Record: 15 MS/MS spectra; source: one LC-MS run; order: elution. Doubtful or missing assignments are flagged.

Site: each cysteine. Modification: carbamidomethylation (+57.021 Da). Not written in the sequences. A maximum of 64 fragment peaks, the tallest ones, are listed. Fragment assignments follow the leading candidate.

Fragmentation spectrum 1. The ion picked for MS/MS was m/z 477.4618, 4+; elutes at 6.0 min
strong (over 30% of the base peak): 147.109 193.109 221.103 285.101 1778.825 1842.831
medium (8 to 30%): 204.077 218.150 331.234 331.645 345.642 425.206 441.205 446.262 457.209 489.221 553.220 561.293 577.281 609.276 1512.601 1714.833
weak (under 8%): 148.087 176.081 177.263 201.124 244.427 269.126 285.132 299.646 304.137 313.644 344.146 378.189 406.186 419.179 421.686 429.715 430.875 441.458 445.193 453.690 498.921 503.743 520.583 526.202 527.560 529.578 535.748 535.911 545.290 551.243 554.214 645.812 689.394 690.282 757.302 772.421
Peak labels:
mz,ion
218.150,y2+
331.234,y3+
446.262,y4+
561.293,y5+
689.394,y6+
535.748,y9++
609.276,y10++
285.101,b2+
553.220,b5+
690.282,b6+
345.642,b6++
419.179,b7++
526.202,b13+++
201.124,y2-NH3+
221.103,b2-CH4SO+
489.221,b5-CH4SO+
453.690,b8-H2O++
1512.601,b13-CH4SO+
269.126,int PGN
344.146,int DDL
406.186,int PGNH
Match: HM[Oxidation]PGNHFSM[Dioxidation]MKDDLAK [low, 50%]; else HM[Oxidation]PGNHFSMM[Dioxidation]KDDLAK [very low, 35%]
Too few site-determining ions to place the modification firmly.

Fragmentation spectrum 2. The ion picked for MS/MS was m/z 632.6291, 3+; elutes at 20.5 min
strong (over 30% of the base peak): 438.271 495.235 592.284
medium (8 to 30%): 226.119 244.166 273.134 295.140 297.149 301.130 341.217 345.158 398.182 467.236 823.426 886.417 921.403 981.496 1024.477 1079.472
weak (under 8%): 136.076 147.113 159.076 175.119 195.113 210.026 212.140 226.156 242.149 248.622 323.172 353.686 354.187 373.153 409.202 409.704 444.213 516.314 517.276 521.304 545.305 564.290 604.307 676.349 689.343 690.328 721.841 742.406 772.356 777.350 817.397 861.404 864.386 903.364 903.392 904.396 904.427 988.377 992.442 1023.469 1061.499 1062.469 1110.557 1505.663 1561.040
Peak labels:
mz,ion
147.113,y1+
244.166,y2+
341.217,y3+
438.271,y4+
690.328,y6+
777.350,y7+
864.386,y8+
921.403,y9+
992.442,y10+
1079.472,y11+
301.130,b2+
398.182,b3+
495.235,b4+
592.284,b5+
689.343,b6+
817.397,b7+
409.202,b7++
904.427,b8+
226.156,y2-H2O+
521.304,y5-H3PO4+
823.426,y9-H3PO4+
903.392,y9-H2O+
981.496,y11-H3PO4+
886.417,b8-H2O+
444.213,b8-NH3++
273.134,a2+
467.236,a4+
564.290,a5+
159.076,int SA
195.113,int PP
226.119,int PQ
323.172,int PPQ
517.276,int PPPPQ
604.307,int PPPPQS
136.076,imm Y
Match: HYPPPPQSAGSSAT[Phospho]PPPK [high, 90%]; else HYPPPPQSAGSS[Phospho]ATPPPK [very low, 10%]
Too few site-determining ions to place the modification firmly.
Modified residues: phosphorylation on T14
Chemical formula: C82H123N22O28P
Monoisotopic mass: 1894.8615 Da
Explained intensity: 80%
Cleavages seen: 15 of 17
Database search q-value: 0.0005
Protein: Altered inheritance of mitochondria protein 24, mitochondrial (SMACR_08357, A0A8S8ZPK5)

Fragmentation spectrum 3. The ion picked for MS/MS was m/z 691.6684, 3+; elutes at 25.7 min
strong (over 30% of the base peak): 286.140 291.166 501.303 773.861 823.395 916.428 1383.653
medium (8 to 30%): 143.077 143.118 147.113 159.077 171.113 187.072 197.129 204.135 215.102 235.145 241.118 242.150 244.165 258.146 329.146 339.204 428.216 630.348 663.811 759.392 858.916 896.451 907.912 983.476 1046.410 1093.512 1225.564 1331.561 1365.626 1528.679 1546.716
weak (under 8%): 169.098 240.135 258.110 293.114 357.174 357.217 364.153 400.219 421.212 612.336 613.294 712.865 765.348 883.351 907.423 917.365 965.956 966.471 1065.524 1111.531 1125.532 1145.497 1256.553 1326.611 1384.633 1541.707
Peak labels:
mz,ion
147.113,y1+
204.135,y2+
291.166,y3+
501.303,y5+
630.348,y6+
759.392,y7+
896.451,y8+
983.476,y9+
1111.531,y10+
1225.564,y11+
613.294,y11++
1326.611,y12+
663.811,y12++
1383.653,y13+
1546.716,y14+
773.861,y14++
823.395,y15++
858.916,y16++
916.428,y17++
965.956,y18++
242.150,b3+
357.174,b4+
428.216,b5+
612.336,y6-H2O+
966.471,y9-NH3+
1093.512,y10-H2O+
1365.626,y13-H2O+
1528.679,y14-H2O+
765.348,y14-NH3++
907.423,y17-H2O++
907.912,y17-NH3++
400.219,a5+
143.118,int AV-CO
159.077,int GT
171.113,int AV
187.072,int N[Deamidated]A
215.102,int VN[Deamidated]
240.135,int ISG-H2O
258.146,int ISG
286.140,int AVN[Deamidated]
421.212,int VYGT
Match: AAVN[Deamidated]AVYGTNQSHEEPISGK [very high, 99%]
Modified residues: deamidation on N4
Chemical formula: C88H137N25O33
Monoisotopic mass: 2071.9811 Da
Explained intensity: 79%
Cleavages seen: 17 of 19
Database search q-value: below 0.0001
Protein: Uncharacterized protein (SMACR_05340, A0A8S8ZSR6)

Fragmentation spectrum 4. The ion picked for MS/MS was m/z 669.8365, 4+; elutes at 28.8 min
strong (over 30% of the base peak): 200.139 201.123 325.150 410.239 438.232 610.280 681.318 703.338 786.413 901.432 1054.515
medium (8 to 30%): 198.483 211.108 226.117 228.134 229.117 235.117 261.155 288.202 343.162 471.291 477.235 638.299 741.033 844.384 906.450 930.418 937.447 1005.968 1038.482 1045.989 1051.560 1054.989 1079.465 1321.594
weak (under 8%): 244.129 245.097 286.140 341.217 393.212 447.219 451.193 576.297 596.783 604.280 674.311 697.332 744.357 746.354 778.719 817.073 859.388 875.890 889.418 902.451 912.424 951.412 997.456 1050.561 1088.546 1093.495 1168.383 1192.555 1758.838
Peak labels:
mz,ion
261.155,y2+
471.291,y4+
786.413,y7+
901.432,y8+
1758.838,y15+
937.447,y16++
1005.968,y17++
1054.515,y18++
703.338,y18+++
741.033,y19+++
778.719,y20+++
229.117,b2+
343.162,b3+
244.129,y2-NH3+
997.456,y17-NH3++
1045.989,y18-NH3++
211.108,b2-H2O+
325.150,b3-H2O+
438.232,b4-H2O+
393.212,b7-H2O++
201.123,a2+
200.139,int NI-CO
228.134,int NI
235.117,int PH
341.217,int NIL
451.193,int PHDT
Match: EVNILPHDTQKDEQKN[Deamidated]SNNPLNK [high, 90%]
Modified residues: deamidation on N16
Chemical formula: C112H182N34O42
Monoisotopic mass: 2675.3151 Da
Explained intensity: 63%
Cleavages seen: 11 of 22
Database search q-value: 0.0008
Protein: Conidiation-specific protein 6 (SMACR_05208, A0A8S8ZSI3)

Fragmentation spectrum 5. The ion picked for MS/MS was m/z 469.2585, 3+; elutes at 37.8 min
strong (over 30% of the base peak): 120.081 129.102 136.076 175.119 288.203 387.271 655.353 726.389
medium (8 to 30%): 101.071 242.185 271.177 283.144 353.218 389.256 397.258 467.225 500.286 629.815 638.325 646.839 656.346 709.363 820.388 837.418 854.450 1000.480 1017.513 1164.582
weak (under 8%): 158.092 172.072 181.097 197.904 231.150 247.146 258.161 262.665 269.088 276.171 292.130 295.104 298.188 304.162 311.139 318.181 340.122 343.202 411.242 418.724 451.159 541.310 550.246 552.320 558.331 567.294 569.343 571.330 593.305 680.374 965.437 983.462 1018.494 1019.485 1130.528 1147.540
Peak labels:
mz,ion
175.119,y1+
288.203,y2+
387.271,y3+
558.331,y5+
655.353,y6+
726.389,y7+
854.450,y8+
1017.513,y9+
1164.582,y10+
646.839,y11++
242.185,b2+
389.256,b3+
552.320,b4+
680.374,b5+
1019.485,b9+
158.092,y1-NH3+
271.177,y2-NH3+
541.310,y5-NH3+
638.325,y6-NH3+
709.363,y7-NH3+
837.418,y8-NH3+
418.724,y8-H2O++
1000.480,y9-NH3+
1147.540,y10-NH3+
172.072,int GN
269.088,int D[Dehydrated]GN
276.171,int KF
283.144,int FY-CO
292.130,int YQ
311.139,int FY
567.294,int KFYQ
101.071,imm Q
120.081,imm F
136.076,imm Y
Match: IKFYQAD[Dehydrated]GNVLR [high, 90%]
Modified residues: dehydration on D7
Chemical formula: C65H100N18O17
Monoisotopic mass: 1404.7514 Da
Explained intensity: 73%
Cleavages seen: 10 of 11
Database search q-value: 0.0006
Protein: Fruit body lectin homologue (tap1, Q50IV4)

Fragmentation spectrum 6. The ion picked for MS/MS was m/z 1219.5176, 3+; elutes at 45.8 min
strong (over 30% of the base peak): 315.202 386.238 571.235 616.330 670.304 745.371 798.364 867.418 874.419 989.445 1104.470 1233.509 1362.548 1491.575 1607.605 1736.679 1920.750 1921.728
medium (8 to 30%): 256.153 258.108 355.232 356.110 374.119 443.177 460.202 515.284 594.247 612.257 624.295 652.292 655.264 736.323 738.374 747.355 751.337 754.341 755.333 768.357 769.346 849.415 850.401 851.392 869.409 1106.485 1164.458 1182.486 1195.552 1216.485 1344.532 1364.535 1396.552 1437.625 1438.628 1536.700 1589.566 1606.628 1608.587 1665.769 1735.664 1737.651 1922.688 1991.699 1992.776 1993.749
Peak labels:
mz,ion
315.202,y3+
386.238,y4+
515.284,y5+
616.330,y6+
745.371,y7+
874.419,y8+
989.445,y9+
1104.470,y10+
1233.509,y11+
1362.548,y12+
1491.575,y13+
1606.628,y14+
1735.664,y15+
1921.728,y17+
1992.776,y18+
355.232,b4+
738.374,b8+
867.418,b9+
1437.625,b14+
1536.700,b15+
1216.485,y11-NH3+
1344.532,y12-H2O+
1589.566,y14-NH3+
849.415,b9-H2O+
850.401,b9-NH3+
258.108,int AGE
356.110,int EED-H2O
374.119,int EED
443.177,int PTED
571.235,int PTEDQ
670.304,int PTEDQV
1438.628,b14+ 13C
Match: AAIVN[Ammonia-loss]GQTEPTEDQVQAGEEDEEEDDEETEAAPK [low, 60%]; else AAIVNGQ[Ammonia-loss]TEPTEDQVQAGEEDEEEDDEETEAAPK [very low, 10%]
Too few site-determining ions to place the modification firmly.

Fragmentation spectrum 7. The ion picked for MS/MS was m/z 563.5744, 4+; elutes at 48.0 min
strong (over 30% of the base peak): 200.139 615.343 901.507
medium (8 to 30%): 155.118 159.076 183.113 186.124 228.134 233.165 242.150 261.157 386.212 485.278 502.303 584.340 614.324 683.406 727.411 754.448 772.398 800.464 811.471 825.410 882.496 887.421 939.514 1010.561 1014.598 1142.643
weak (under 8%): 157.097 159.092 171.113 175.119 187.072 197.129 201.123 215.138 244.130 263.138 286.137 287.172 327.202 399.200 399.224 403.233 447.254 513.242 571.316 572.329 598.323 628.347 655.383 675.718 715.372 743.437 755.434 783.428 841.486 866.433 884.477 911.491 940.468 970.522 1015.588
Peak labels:
mz,ion
261.157,y2+
447.254,y4+
615.343,y6+
743.437,y7+
800.464,y8+
901.507,y9+
1014.598,y10+
1142.643,y12+
228.134,b2+
327.202,b3+
811.471,b8+
244.130,y2-NH3+
598.323,y6-NH3+
783.428,y8-NH3+
884.477,y9-NH3+
200.139,a2+
157.097,int VG
159.076,int TG
171.113,int VA
186.124,int GK
187.072,int AD
197.129,int IT-H2O
215.138,int IT
242.150,int GAI
286.137,int VAD
287.172,int TGK
Match: NIVGK[Methyl]VADVAQGAITGKPASVNK [low, 55%]; else NIVGKVAD[Methyl]VAQGAITGKPASVNK [very low, 30%]
Too few site-determining ions to place the modification firmly.
Protein: General stress protein FMN-binding split barrel domain-containing protein (SMACR_00802, A0A8S8ZZU6)

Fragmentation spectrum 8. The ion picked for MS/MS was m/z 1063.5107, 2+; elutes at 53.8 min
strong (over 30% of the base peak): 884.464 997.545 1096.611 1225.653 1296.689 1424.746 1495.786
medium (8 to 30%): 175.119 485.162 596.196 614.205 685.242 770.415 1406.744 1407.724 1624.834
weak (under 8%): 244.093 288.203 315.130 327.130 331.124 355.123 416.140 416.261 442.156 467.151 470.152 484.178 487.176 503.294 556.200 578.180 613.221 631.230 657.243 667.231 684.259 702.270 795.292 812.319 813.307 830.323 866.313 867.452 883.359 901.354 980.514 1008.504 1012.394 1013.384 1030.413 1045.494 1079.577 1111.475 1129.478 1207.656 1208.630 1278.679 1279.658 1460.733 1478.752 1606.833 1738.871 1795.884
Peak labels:
mz,ion
175.119,y1+
288.203,y2+
416.261,y3+
503.294,y4+
770.415,y7+
884.464,y8+
997.545,y9+
1096.611,y10+
1225.653,y11+
1296.689,y12+
1424.746,y13+
1495.786,y14+
1624.834,y15+
1738.871,y16+
1795.884,y17+
331.124,b4+
631.230,b7+
702.270,b8+
830.323,b9+
901.354,b10+
1030.413,b11+
1129.478,b12+
980.514,y9-NH3+
1079.577,y10-NH3+
1207.656,y11-H2O+
1208.630,y11-NH3+
1278.679,y12-H2O+
1279.658,y12-NH3+
1406.744,y13-H2O+
1407.724,y13-NH3+
1478.752,y14-NH3+
1606.833,y15-H2O+
484.178,b6-H2O+
485.162,b6-NH3+
613.221,b7-H2O+
614.205,b7-NH3+
684.259,b8-H2O+
685.242,b8-NH3+
812.319,b9-H2O+
813.307,b9-NH3+
883.359,b10-H2O+
1012.394,b11-H2O+
1013.384,b11-NH3+
1111.475,b12-H2O+
244.093,int NE
315.130,int NEA
416.140,int DGNE
Match: GSADGNEAQAEVLNN[Ammonia-loss]GLSQIR [moderate, 70%]

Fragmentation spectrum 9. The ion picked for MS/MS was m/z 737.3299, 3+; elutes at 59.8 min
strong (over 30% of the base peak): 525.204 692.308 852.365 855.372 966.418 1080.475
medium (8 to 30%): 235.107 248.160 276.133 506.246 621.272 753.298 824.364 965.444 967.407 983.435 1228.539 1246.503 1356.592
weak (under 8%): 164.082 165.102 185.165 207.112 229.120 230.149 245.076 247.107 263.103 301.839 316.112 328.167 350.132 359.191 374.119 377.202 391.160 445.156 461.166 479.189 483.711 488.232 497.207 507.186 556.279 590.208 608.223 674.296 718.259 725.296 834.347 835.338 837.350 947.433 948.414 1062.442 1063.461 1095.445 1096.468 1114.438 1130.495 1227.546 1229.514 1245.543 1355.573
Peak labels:
mz,ion
248.160,y2+
377.202,y3+
506.246,y4+
621.272,y5+
692.308,y6+
855.372,y7+
983.435,y8+
1130.495,y9+
525.204,b5+
263.103,b5++
753.298,b7+
852.365,b8+
965.444,b9+
1080.475,b10+
1227.546,b11+
230.149,y2-H2O+
359.191,y3-H2O+
488.232,y4-H2O+
674.296,y6-H2O+
483.711,y8-NH3++
834.347,b8-H2O+
835.338,b8-NH3+
947.433,b9-H2O+
948.414,b9-NH3+
497.207,a5+
207.112,int YA-CO
235.107,int YA
245.076,int DE
276.133,int FQ
316.112,int ADE
328.167,int PMV
350.132,int YAD
374.119,int DEE
391.160,int DFQ
445.156,int ADEE
556.279,int PMVID
Match: N[Deamidated]GNTHPMVIDFQYADEETK [high, 85%]; else NGN[Deamidated]THPMVIDFQYADEETK [very low, 10%]
Too few site-determining ions to place the modification firmly.
Modified residues: deamidation on N1
Chemical formula: C95H140N24O35S
Monoisotopic mass: 2208.9634 Da
Explained intensity: 78%
Cleavages seen: 12 of 18
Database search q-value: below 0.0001
Protein: AA1-like domain-containing protein (SMACR_04579, A0A8S9A4B2)

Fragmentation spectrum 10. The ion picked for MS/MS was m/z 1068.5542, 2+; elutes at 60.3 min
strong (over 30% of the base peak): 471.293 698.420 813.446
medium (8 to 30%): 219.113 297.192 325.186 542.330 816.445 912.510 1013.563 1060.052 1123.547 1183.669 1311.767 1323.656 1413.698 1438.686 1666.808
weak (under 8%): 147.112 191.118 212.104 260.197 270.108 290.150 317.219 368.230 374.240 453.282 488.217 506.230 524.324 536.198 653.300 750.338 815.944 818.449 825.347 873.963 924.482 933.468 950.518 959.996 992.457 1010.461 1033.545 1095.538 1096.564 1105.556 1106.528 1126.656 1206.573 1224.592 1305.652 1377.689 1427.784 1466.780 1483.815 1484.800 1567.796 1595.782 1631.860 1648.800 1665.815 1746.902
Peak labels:
mz,ion
147.112,y1+
260.197,y2+
317.219,y3+
374.240,y4+
471.293,y5+
542.330,y6+
698.420,y8+
813.446,y9+
912.510,y10+
1013.563,y11+
1126.656,y12+
1183.669,y13+
1311.767,y14+
1483.815,y16+
815.944,y17++
219.113,b2+
290.150,b3+
506.230,b5+
653.300,b6+
825.347,b8+
1010.461,b10+
1123.547,b11+
1224.592,b12+
1323.656,b13+
1438.686,b14+
1665.815,b17+
1466.780,y16-NH3+
488.217,b5-H2O+
992.457,b10-H2O+
1106.528,b11-NH3+
1206.573,b12-H2O+
1305.652,b13-H2O+
1648.800,b17-NH3+
191.118,a2+
1060.052,parent-NH3++
212.104,int PGG
325.186,int GVAP
Match: AFATDFGDKGITVN[Deamidated]GVAPGGIK [very high, 99%]
Modified residues: deamidation on N14
Chemical formula: C96H150N24O31
Monoisotopic mass: 2135.0899 Da
Explained intensity: 78%
Cleavages seen: 17 of 21
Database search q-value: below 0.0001

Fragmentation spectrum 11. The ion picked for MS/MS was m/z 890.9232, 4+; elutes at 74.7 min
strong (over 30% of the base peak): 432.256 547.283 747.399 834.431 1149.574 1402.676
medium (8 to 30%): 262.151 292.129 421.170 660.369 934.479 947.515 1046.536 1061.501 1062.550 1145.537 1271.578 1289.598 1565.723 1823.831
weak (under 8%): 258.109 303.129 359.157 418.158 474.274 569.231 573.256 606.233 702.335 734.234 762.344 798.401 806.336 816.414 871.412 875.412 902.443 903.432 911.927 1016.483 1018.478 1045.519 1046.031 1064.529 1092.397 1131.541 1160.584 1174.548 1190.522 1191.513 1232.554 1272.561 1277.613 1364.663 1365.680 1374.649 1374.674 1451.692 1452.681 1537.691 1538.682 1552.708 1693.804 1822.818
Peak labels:
mz,ion
262.151,y2+
432.256,y4+
547.283,y5+
660.369,y6+
747.399,y7+
834.431,y8+
947.515,y9+
1062.550,y10+
1149.574,y11+
1277.613,y12+
1364.663,y13+
1451.692,y14+
474.274,b4+
902.443,b7+
1016.483,b8+
1145.537,b9+
1232.554,b10+
1289.598,b11+
1402.676,b12+
1565.723,b13+
1693.804,b14+
1822.818,b15+
911.927,b15++
816.414,y8-H2O+
1045.519,y10-NH3+
1271.578,b11-H2O+
1272.561,b11-NH3+
1374.674,a12+
258.109,int QE
292.129,int YQ
303.129,int SSQ
418.158,int SQSD
421.170,int YQE
Match: VIAW[Trp->Kynurenin]QHYNESGIYQEWTSSQSDISSIDGLSR [high, 85%]
Modified residues: oxidation to kynurenine on W4
Chemical formula: C155H230N42O55
Monoisotopic mass: 3559.6492 Da
Explained intensity: 75%
Cleavages seen: 22 of 30
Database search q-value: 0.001
Protein: APP protein (app, Q50JB7)

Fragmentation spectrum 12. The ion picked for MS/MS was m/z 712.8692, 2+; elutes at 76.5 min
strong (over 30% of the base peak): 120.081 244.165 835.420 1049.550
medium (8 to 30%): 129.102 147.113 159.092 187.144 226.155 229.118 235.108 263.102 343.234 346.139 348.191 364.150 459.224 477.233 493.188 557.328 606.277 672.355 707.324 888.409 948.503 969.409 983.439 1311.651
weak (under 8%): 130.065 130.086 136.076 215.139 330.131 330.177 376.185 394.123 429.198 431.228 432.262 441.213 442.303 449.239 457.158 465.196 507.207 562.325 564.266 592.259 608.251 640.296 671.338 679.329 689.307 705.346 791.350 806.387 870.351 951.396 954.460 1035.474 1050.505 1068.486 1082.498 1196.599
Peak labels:
mz,ion
147.113,y1+
244.165,y2+
343.234,y3+
442.303,y4+
557.328,y5+
672.355,y6+
835.420,y7+
948.503,y8+
1049.550,y9+
1311.651,y11+
229.118,b2+
376.185,b3+
477.233,b4+
983.439,b8+
1082.498,b9+
129.102,y1-H2O+
130.086,y1-NH3+
226.155,y2-H2O+
459.224,b4-H2O+
348.191,a3+
449.239,a4+
187.144,int TL-CO
215.139,int TL
235.108,int N[Deamidated]F-CO
263.102,int N[Deamidated]F
330.131,int DDV
346.139,int N[Deamidated]FT-H2O
364.150,int N[Deamidated]FT
394.123,int YDD
429.198,int DDVV
507.207,int LYDD
120.081,imm F
136.076,imm Y
Match: IN[Deamidated]FTLYDDVVPK [very high, 99%]
Modified residues: deamidation on N2
Chemical formula: C67H101N13O21
Monoisotopic mass: 1423.7235 Da
Explained intensity: 76%
Cleavages seen: 11 of 11
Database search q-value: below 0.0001
Protein: Peptidyl-prolyl cis-trans isomerase (SMACR_01404, A0A8S8ZUD7)

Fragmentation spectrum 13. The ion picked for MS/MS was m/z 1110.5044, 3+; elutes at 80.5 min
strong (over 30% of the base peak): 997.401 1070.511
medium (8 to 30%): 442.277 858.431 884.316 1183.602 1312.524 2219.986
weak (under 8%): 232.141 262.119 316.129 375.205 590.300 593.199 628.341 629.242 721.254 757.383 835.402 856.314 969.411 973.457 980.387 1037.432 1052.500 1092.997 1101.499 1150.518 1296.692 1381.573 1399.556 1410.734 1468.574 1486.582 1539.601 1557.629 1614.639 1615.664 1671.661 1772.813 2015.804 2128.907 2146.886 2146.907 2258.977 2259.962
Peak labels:
mz,ion
232.141,y2+
442.277,y4+
628.341,y6+
757.383,y7+
858.431,y8+
973.457,y9+
1070.511,y10+
1183.602,y11+
1296.692,y12+
1410.734,y13+
593.199,b5+
721.254,b6+
884.316,b7+
997.401,b8+
1312.524,b10+
1399.556,b11+
1486.582,b12+
1557.629,b13+
1614.639,b14+
1671.661,b15+
2146.907,b19+
1052.500,y10-H2O+
1468.574,b12-H2O+
1539.601,b13-H2O+
2015.804,b18-H2O+
2128.907,b19-H2O+
969.411,a8+
262.119,int FN
316.129,int WE
375.205,int FNI
629.242,int PDTEGE
Match: HND[Dehydrated]DEQYIWESSAGGTFNIIPDTEGEPLGR [low, 40%]; else HNDD[Dehydrated]EQYIWESSAGGTFNIIPDTEGEPLGR [low, 40%]
Too few site-determining ions to place the modification firmly.

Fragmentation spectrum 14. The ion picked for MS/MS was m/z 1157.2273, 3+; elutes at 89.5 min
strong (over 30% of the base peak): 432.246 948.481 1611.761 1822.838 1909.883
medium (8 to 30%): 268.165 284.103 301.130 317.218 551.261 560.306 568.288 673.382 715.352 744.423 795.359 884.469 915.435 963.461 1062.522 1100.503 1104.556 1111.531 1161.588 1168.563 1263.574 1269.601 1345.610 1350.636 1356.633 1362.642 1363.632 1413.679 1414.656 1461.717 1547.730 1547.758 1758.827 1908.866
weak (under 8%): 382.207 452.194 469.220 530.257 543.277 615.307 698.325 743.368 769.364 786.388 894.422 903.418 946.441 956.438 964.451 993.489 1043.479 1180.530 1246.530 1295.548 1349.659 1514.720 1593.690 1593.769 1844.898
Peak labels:
mz,ion
317.218,y3+
432.246,y4+
560.306,y5+
673.382,y6+
744.423,y7+
948.481,y9+
1111.531,y10+
1168.563,y11+
1269.601,y12+
1356.633,y13+
1413.679,y14+
1514.720,y15+
1611.761,y16+
1822.838,y18+
1909.883,y19+
301.130,b2+
469.220,b4+
568.288,b5+
715.352,b6+
786.388,b7+
915.435,b8+
1043.479,b9+
1100.503,b10+
1263.574,b11+
1362.642,b12+
1461.717,b13+
543.277,y5-NH3+
1349.659,y14-CH4SO+
1547.758,y16-CH4SO+
1593.769,y16-H2O+
903.418,y18-NH3++
946.441,y19-H2O++
284.103,b2-NH3+
452.194,b4-NH3+
551.261,b5-NH3+
698.325,b6-NH3+
769.364,b7-NH3+
1246.530,b11-NH3+
1345.610,b12-NH3+
268.165,int PAV
382.207,int NPAV
Match: WNPAVFAEQGYVVVSPNPTGSTGYGM[Oxidation]ALQN[Deamidated]GIK [very high, 99%]
Modified residues: oxidation on M26 and deamidation on N30
Chemical formula: C156H233N39O49S
Monoisotopic mass: 3468.6660 Da
Explained intensity: 78%
Cleavages seen: 26 of 32
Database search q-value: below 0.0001
Protein: Dipeptidyl-peptidase V (SMACR_04565, A0A8S9A5Q7)

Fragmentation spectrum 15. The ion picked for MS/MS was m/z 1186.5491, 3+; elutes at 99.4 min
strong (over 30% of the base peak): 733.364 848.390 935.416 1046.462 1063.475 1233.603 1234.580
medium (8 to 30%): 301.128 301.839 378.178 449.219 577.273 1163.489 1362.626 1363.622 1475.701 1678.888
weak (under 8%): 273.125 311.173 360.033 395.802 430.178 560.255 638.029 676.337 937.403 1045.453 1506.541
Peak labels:
mz,ion
378.178,y3+
449.219,y4+
577.273,y5+
676.337,y6+
733.364,y7+
848.390,y8+
935.416,y9+
1063.475,y10+
1233.603,y12+
1362.626,y13+
1475.701,y14+
301.128,b2+
430.178,b3+
1163.489,b10+
560.255,y5-NH3+
1045.453,y10-H2O+
1046.462,y10-NH3+
Match: NWEGFGPDPYLTGIAM[Oxidation]SETIEGIQSN[Deamidated]GVQACAK [high, 85%]
Modified residues: oxidation on M16 and deamidation on N26
Chemical formula: C154H233N39O54S2
Monoisotopic mass: 3556.6127 Da
Explained intensity: 81%
Cleavages seen: 14 of 32
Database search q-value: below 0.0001
Protein: Beta-glucosidase cel3A (SMACR_05638, A0A8S8ZIP8)

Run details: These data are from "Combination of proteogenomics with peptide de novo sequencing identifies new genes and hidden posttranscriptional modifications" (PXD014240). Sampled organism(s): Sordaria macrospora. Experimental condition: strain: R19027 (wild type); genotype: wild type; genome: PRJNA391581; material: mycelium; time: 7 days; medium: BMM liquid medium; method: trypsin digestion, pH 8. Protease: trypsin.